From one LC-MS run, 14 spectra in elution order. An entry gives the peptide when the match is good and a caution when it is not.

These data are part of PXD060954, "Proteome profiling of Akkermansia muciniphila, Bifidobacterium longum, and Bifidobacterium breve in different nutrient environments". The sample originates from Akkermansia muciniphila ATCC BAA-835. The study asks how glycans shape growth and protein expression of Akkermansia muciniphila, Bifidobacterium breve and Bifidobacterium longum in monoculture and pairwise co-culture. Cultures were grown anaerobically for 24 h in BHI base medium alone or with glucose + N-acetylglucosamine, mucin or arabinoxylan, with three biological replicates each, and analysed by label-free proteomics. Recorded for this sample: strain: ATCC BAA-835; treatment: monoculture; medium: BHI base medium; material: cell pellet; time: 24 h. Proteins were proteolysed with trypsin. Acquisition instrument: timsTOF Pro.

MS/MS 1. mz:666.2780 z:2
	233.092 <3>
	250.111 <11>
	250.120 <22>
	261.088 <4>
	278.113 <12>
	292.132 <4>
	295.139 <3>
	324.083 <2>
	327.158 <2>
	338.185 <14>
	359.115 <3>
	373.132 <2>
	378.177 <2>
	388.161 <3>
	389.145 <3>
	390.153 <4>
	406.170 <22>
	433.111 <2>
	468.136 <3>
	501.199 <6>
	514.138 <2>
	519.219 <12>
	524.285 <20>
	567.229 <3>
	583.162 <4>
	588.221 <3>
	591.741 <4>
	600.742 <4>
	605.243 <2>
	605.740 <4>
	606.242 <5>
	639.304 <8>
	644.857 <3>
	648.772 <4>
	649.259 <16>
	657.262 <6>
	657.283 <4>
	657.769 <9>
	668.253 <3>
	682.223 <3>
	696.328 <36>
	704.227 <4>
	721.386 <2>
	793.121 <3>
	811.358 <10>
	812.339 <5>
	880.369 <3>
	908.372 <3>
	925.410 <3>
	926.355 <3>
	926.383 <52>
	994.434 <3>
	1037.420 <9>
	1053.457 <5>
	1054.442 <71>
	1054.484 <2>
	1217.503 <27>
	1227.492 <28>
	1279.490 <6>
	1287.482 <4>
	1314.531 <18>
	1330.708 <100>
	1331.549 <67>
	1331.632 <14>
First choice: NYQN(deam)DGDSVYR
How sure: very likely
Assignments:
1054.44 y9+
1331.55 precursor+
926.38 y8+
696.33 y6+
1217.50 y10+
406.17 b3+
250.12 a2+
524.29 y4+
338.19 y2+
278.11 b2+
811.36 y7+
1037.42 y9-NH3+
657.77 precursor-NH3++
639.30 y5+
600.74 y10-NH3++
261.09 b2-NH3+
908.37 y8-H2O+
388.16 b3-H2O+
389.15 b3-NH3+
378.18 a3+

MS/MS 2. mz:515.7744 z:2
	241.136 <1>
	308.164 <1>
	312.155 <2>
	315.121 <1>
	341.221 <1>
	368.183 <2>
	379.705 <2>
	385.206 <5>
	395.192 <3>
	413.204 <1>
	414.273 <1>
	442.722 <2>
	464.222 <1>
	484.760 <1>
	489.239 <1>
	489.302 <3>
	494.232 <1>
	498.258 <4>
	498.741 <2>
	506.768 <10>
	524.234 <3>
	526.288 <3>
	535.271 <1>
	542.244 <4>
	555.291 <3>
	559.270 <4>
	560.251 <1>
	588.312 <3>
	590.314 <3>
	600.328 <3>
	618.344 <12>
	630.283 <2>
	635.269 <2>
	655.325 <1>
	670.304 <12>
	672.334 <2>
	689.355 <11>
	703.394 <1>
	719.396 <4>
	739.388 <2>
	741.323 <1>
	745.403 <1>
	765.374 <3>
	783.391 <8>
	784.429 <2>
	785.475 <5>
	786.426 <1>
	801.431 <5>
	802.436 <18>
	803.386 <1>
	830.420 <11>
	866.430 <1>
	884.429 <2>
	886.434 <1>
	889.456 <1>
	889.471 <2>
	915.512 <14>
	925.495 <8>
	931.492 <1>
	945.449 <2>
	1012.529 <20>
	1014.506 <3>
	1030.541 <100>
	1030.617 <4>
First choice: DIT(-h2o)TEQLTK
How sure: very likely
Assignments:
1030.54 precursor+
802.44 y7+
915.51 y8+
618.34 y5+
670.30 b6+
506.77 precursor-H2O++
783.39 b7+
385.21 a4+
542.24 b5+
719.40 y6+
489.30 y4+
395.19 b4-H2O+
600.33 y5-H2O+
765.37 b7-H2O+
524.23 b5-H2O+
784.43 y7-H2O+
312.16 b3+
884.43 b8+
413.20 b4+
866.43 b8-H2O+

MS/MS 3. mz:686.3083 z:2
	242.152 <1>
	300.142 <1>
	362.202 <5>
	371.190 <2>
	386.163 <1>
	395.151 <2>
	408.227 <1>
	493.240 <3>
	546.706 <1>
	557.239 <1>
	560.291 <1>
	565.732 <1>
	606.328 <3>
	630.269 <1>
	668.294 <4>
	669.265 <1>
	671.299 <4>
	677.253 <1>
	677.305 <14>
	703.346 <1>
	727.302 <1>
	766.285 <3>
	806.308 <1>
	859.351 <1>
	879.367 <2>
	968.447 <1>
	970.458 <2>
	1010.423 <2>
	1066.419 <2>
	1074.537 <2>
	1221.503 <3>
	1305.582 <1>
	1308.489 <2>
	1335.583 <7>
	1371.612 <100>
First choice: LQEAADNLMSAGK with an aluminium ion in place of three protons (+23.958 Da); the site is not settled
How sure: very likely
Assignments:
1371.61 precursor+
677.31 precursor-H2O++
362.20 y4+
493.24 y5+
606.33 y6+
766.29 b7+
371.19 b3+
1010.42 b9+
879.37 b8+
859.35 y8+
565.73 y11++
703.35 y7-NH3+
242.15 b2+

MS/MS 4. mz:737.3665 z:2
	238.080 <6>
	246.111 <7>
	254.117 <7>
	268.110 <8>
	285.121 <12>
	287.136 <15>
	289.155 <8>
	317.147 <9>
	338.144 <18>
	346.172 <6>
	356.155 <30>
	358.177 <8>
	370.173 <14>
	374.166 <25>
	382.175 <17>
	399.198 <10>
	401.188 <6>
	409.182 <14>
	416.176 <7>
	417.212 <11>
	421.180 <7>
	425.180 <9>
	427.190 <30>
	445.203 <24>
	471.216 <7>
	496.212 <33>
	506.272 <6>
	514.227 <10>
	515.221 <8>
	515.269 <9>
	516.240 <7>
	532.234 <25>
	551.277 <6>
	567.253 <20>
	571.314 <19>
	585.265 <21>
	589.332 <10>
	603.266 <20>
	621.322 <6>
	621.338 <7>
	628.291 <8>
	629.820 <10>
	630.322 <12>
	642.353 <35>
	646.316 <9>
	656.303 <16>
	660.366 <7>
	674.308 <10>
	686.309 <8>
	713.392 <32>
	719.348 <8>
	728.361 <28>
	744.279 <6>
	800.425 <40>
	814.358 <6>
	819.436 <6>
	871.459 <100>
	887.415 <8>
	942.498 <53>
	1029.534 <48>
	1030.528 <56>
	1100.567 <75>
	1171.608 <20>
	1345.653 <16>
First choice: no peptide assigned

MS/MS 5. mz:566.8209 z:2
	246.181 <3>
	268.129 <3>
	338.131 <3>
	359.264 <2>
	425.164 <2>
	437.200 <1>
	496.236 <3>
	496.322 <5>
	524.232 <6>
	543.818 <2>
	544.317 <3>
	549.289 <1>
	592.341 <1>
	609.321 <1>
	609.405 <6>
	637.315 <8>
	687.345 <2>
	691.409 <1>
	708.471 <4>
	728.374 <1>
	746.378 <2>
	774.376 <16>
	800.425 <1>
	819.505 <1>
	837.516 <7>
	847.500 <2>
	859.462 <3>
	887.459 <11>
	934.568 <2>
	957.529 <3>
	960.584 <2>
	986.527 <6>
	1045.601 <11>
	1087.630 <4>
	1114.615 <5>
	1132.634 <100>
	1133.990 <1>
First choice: DT(-h2o)PEVIHLVK
How sure: toss-up
Other possibilities: D(-h2o)TPEVIHLVK, long shot
Same sequence; the site is what is uncertain.
Assignments under the best match:
1132.63 precursor+
774.38 b7+
887.46 b8+
637.32 b6+
837.52 y7+
986.53 b9+
609.41 y5+
524.23 b5+
496.32 y4+
708.47 y6+
859.46 a8+
268.13 a3+
496.24 a5+
246.18 y2+
934.57 y8+
425.16 b4+
359.26 y3+
746.38 a7+
609.32 a6+
819.51 y7-H2O+

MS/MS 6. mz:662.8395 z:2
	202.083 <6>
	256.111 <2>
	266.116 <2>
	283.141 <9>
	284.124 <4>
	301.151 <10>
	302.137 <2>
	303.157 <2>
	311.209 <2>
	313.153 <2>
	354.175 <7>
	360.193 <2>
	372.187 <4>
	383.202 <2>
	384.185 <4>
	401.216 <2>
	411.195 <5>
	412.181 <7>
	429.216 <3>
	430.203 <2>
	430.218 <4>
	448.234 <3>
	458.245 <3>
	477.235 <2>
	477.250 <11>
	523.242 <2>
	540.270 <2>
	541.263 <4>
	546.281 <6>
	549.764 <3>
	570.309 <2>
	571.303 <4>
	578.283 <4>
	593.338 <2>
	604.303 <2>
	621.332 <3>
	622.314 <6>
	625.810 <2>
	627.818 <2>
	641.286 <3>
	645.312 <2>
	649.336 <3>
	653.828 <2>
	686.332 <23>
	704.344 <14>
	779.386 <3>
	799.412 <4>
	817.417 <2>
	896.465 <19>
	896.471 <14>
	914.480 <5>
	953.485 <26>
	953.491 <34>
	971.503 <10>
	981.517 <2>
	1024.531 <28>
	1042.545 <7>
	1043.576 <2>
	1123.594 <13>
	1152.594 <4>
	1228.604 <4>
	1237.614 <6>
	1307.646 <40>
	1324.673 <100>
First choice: no reliable match

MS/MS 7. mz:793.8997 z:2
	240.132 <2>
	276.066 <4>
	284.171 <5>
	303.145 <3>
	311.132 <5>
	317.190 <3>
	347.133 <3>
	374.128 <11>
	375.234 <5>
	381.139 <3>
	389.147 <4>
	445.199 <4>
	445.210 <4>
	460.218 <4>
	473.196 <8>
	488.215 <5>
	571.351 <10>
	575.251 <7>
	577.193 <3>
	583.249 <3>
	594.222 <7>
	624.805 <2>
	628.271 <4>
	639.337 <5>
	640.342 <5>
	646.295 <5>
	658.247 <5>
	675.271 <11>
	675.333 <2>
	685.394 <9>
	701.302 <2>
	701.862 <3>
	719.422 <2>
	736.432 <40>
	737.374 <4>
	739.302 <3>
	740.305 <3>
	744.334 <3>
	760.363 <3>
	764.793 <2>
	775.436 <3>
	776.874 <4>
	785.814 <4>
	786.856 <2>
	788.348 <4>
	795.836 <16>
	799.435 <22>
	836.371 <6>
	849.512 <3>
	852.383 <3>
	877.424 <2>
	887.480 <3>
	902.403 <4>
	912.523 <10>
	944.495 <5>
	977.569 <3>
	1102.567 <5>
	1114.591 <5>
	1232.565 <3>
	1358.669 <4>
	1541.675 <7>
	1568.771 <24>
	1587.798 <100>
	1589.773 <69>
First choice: NGSDVW(ox)LNNPVVTR
How sure: very likely
Assignments:
799.44 y7+
675.27 b6+
374.13 b4+
912.52 y8+
571.35 y5+
685.39 y6+
473.20 b5+
375.23 y3+
1114.59 y9+
658.25 b6-NH3+
788.35 b7+
902.40 b8+
445.20 a5+

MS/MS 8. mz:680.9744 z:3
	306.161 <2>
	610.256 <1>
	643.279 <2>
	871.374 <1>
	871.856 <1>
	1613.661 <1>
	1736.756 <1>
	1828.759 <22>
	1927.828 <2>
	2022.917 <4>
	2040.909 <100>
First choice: LVSGAAVALQSGNDMGPEMR with a calcium ion in place of two protons (+37.947 Da); the site is not settled
How sure: toss-up
Assignments:
2040.91 precursor+
1828.76 y18+
1927.83 y19+
306.16 y2+
643.28 y19+++
871.37 y17++
610.26 y18+++
1613.66 y15+

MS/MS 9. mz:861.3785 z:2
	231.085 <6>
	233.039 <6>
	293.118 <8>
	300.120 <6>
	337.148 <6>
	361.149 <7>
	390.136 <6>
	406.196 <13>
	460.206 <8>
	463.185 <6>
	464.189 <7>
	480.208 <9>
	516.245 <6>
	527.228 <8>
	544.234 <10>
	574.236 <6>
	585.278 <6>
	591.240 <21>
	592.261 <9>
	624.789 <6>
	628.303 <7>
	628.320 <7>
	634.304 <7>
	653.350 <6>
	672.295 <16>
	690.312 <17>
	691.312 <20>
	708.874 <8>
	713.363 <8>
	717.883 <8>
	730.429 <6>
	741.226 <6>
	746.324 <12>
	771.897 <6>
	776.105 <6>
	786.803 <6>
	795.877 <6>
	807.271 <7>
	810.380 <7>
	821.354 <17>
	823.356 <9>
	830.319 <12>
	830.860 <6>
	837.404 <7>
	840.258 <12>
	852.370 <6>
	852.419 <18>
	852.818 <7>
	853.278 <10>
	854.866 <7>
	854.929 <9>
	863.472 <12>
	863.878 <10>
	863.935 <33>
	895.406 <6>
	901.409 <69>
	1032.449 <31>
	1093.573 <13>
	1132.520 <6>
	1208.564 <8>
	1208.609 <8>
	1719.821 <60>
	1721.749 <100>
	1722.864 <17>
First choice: TETMQVMPELTM(ox)ASH
How sure: likely
Assignments:
1721.75 precursor+
901.41 y8+
1032.45 y9+
591.24 b5+
690.31 b6+
821.35 b7+
672.30 b6-H2O+
837.40 y8-CH4SO+
463.19 b4+
852.37 precursor-H2O++

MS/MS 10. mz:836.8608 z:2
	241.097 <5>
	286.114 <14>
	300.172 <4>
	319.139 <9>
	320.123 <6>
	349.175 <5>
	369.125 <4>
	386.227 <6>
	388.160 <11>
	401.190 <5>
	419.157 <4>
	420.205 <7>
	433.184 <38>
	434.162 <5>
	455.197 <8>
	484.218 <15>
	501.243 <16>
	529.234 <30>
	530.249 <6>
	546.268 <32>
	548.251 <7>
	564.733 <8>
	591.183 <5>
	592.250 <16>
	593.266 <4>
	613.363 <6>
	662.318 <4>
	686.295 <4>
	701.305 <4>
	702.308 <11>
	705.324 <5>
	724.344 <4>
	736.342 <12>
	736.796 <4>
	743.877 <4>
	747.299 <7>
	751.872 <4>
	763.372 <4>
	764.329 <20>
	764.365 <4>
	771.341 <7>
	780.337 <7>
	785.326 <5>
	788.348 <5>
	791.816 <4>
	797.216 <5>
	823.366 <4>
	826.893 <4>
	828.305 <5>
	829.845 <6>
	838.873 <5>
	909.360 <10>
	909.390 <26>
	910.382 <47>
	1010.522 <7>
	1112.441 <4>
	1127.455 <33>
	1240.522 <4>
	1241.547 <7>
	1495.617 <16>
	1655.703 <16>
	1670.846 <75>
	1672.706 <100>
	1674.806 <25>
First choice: NGNFIW(diox)PGYGDNMR
How sure: toss-up
Assignments:
1672.71 precursor+
433.18 b4+
1127.46 y9+
546.27 b5+
529.23 b5-NH3+
909.39 y8+
764.33 b6+
592.25 y5+
286.11 b3+
736.34 a6+
319.14 internal-GNF
455.20 y8++
771.34 y13-NH3++
420.21 y3+
747.30 b6-NH3+
1240.52 y10+

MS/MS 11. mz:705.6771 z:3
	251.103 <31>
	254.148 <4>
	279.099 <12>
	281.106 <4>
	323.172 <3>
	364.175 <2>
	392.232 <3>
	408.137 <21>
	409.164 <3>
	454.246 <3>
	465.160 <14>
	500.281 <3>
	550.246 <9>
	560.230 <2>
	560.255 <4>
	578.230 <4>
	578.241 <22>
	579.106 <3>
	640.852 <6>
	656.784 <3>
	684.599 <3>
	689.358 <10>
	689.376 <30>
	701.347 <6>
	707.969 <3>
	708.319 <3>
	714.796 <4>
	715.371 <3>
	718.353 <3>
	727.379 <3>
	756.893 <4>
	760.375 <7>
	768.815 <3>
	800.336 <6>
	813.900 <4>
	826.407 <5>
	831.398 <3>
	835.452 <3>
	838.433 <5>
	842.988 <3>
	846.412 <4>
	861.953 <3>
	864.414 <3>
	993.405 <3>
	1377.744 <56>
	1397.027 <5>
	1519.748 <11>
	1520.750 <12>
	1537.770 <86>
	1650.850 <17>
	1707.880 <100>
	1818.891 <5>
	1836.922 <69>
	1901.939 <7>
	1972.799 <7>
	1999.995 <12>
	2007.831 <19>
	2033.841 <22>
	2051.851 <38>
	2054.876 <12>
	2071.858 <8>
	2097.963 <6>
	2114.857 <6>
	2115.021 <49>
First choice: DYEGIC(cam)PIIHITN(deam)AQNQK
How sure: long shot
Other possibilities: DYEGIC(cam)PIIHITNAQN(deam)QK, long shot
Same sequence; the site is what is uncertain.
Assignments under the best match:
1707.88 y15+
1537.77 y13+
1836.92 y16+
1377.74 y12+
2115.02 precursor+
251.10 a2+
689.38 y12++
578.24 b5+
408.14 b3+
1650.85 y14+
465.16 b4+
279.10 b2+
2000.00 y17+
1520.75 y13-NH3+
1519.75 y13-H2O+
550.25 a5+
760.38 y13-H2O++
640.85 y11++
1818.89 y16-H2O+
560.23 b5-H2O+

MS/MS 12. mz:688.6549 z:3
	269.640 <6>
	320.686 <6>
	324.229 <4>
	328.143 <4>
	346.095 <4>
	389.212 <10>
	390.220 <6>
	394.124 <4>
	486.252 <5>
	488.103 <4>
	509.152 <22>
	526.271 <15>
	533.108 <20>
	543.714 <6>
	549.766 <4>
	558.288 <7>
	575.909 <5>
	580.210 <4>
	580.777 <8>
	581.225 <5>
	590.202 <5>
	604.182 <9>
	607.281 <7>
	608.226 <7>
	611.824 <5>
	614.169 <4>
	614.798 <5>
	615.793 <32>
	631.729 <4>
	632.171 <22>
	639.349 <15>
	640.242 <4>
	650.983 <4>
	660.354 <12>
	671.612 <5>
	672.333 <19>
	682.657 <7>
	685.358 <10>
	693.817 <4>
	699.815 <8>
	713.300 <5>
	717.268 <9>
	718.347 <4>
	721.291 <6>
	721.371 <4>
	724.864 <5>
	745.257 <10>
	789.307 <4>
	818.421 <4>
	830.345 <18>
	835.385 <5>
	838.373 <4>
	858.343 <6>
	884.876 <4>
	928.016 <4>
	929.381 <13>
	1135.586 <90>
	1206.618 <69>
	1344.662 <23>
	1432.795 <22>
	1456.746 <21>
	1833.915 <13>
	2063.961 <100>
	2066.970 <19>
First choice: DDYDVLIAPDGNILHVDR with an aluminium ion in place of three protons (+23.958 Da); the site is not settled
How sure: very likely
Assignments:
2063.96 precursor+
1135.59 y10+
1206.62 y11+
632.17 b5+
1432.80 y13+
533.11 b4+
830.35 a7+
526.27 y4+
639.35 y5+
929.38 b8+
1833.92 y16+
660.35 y12++
389.21 y3+
745.26 b6+
604.18 a5+
717.27 a6+
682.66 precursor-H2O+++
858.34 b7+
394.12 b3+
838.37 b15++
614.17 b5-H2O+

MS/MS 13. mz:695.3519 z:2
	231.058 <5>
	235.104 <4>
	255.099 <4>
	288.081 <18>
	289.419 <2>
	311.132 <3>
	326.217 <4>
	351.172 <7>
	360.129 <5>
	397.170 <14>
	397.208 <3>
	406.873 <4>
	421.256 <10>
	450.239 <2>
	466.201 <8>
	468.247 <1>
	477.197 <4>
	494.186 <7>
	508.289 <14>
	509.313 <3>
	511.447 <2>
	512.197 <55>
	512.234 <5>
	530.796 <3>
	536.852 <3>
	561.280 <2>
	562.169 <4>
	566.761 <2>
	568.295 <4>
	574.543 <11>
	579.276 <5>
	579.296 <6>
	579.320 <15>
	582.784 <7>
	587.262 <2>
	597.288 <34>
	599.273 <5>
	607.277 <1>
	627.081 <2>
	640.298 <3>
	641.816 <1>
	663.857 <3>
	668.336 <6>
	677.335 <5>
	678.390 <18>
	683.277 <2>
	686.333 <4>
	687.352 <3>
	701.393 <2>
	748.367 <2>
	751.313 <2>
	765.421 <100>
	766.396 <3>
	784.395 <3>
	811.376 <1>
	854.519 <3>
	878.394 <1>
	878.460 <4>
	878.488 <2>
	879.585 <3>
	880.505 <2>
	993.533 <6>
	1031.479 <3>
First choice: (pyro)-ELGDDISVASFVR
How sure: likely
Assignments:
765.42 y7+
512.20 b5+
288.08 internal-GDD
678.39 y6+
579.32 y5+
508.29 y4+
397.17 b4+
421.26 y3+
494.19 b5-H2O+
993.53 y9+
231.06 internal-DD
811.38 b8+

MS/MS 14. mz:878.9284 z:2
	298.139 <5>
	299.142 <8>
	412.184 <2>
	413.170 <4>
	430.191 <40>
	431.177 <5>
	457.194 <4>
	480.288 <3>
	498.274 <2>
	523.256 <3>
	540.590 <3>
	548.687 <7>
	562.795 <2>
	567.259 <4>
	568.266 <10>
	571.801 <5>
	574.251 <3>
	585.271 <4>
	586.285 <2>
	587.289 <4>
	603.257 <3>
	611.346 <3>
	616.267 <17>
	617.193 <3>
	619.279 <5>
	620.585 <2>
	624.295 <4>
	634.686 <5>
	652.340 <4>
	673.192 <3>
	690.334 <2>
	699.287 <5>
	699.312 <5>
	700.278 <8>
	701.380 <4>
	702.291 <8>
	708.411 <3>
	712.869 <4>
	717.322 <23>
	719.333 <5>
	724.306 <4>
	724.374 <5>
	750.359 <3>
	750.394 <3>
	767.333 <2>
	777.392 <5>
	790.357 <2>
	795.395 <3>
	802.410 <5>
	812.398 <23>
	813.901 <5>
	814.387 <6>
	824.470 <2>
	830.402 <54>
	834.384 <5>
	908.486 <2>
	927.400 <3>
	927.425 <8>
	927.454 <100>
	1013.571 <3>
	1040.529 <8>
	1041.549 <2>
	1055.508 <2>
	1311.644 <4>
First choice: LNAASEMIPITWPEAN
How sure: very likely
Assignments:
927.45 b9+
830.40 b8+
430.19 y4+
717.32 b7+
812.40 b8-H2O+
616.27 y5+
568.27 b6-H2O+
1040.53 b10+
699.31 b7-H2O+
298.14 internal-PEA
802.41 a8+
413.17 y4-NH3+
412.18 y4-H2O+
586.29 b6+